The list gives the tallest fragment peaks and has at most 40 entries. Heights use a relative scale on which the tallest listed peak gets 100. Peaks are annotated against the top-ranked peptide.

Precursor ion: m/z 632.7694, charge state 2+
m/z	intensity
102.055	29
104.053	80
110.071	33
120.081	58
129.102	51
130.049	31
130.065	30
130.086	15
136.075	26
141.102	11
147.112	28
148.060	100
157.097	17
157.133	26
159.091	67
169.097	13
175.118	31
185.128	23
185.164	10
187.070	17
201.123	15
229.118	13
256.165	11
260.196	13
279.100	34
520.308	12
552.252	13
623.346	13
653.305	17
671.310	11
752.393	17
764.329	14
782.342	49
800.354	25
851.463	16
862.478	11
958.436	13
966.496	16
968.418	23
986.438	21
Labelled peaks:
a1 102.055
Imm-M 104.053
Imm-H 110.071
Imm-F 120.081
internal GV-CO 129.102
y1-H2O 130.049
y1 148.060
internal GV 157.097
Imm-W 159.091
b2 187.070
y2 279.100
b5-H2O 552.252
b6-H2O 653.305
b6 671.310
b7-H2O 782.342
b7 800.354
a8 958.436
b8-H2O 968.418
b8 986.438
Top candidate: EGVFHTEWME - 0.99
Modified residues: none
Calculated mass: 1263.5230 Da
Precursor mass error: +1.0 ppm
Measured neutral mass: 1263.524 Da
Order not fixed by the main ion series: E1-G2, V3-T6

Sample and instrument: Proteins were digested with trypsin. Which instrument? Q Exactive HF.